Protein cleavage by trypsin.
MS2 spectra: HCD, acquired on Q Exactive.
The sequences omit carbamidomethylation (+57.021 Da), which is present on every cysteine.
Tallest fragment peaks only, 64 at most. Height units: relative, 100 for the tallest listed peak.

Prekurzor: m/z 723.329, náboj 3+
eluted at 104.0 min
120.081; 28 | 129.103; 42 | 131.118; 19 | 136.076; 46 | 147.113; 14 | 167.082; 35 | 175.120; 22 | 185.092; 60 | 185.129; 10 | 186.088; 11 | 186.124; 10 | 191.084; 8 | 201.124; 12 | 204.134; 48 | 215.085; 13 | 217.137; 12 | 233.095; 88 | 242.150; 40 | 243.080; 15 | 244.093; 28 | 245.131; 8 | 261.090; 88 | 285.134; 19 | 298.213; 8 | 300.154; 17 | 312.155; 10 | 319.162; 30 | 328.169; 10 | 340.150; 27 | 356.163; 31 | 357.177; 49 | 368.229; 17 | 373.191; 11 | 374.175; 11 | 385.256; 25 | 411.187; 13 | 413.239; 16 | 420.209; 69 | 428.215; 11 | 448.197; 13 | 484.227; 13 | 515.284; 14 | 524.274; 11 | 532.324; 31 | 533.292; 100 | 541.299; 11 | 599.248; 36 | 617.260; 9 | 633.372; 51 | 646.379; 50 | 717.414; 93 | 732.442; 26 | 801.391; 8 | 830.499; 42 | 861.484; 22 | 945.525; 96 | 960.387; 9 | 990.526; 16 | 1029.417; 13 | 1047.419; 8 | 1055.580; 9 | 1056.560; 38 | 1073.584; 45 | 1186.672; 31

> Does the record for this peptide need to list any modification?
The answer is no.

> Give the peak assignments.
y1 175.120; y3 385.256; y4 532.324; y5 633.372; y6 732.442; y7 861.484; y8 990.526; b2 285.134; b3 448.197; b7 960.387; b8 1047.419; y3-NH3 368.229; b8-H2O 1029.417; imm F 120.081; imm Y 136.076

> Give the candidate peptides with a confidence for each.
#1 FHYYEGYSMEEVTFPIR - confident, 99%
Likely also present: EMLQDIAILTDGK [z=2] - y1 147.113; y2 204.134; b2 261.090; y3 319.162; b3 374.175; y4 420.209; y5 533.292; b5 617.260; y6 646.379; y7 717.414; y8 830.499; y9 945.525; y10 1073.584; y11 1186.672